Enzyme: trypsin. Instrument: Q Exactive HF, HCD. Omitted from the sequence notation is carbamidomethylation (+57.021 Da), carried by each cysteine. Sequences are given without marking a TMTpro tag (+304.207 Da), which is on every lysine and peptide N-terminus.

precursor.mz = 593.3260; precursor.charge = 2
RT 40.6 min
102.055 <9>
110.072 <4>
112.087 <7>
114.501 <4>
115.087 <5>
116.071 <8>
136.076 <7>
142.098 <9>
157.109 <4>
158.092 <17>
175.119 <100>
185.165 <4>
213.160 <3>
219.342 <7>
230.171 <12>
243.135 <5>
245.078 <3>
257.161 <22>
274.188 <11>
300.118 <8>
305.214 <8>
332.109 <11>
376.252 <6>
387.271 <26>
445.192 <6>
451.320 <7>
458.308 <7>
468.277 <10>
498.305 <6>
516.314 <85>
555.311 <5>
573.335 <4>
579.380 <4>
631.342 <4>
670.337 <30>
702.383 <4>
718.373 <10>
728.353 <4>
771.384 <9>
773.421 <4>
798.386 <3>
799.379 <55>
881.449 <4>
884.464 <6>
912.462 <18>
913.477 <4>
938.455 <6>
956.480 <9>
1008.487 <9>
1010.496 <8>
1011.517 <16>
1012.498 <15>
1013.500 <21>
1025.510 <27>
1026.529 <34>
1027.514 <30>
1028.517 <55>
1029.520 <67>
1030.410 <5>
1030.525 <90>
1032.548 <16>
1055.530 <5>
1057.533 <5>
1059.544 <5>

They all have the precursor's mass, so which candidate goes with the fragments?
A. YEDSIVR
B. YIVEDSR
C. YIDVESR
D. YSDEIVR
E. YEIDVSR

D. Match counts for b and y ions: 8 for A, 4 for B, 4 for C, 11 for D and 4 for E.

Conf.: secure
Assignments: E immonium = 102.055 | R-NH3 immonium = 112.087 | Y immonium = 136.076 | y1-H2O = 157.109 | y1-NH3 = 158.092 | y1 = 175.119 | internal IV-CO = 185.165 | internal IV = 213.160 | internal EI = 243.135 | internal DE = 245.078 | y2-NH3 = 257.161 | y2 = 274.188 | cleaved tag = 305.214 | internal SDE = 332.109 | y3 = 387.271 | internal SDEI = 445.192 | b1 = 468.277 | y4-H2O = 498.305 | y4 = 516.314 | b2 = 555.311 | y5 = 631.342 | b3 = 670.337 | y6 = 718.373 | a4 = 771.384 | b4 = 799.379 | a5 = 884.464 | b5 = 912.462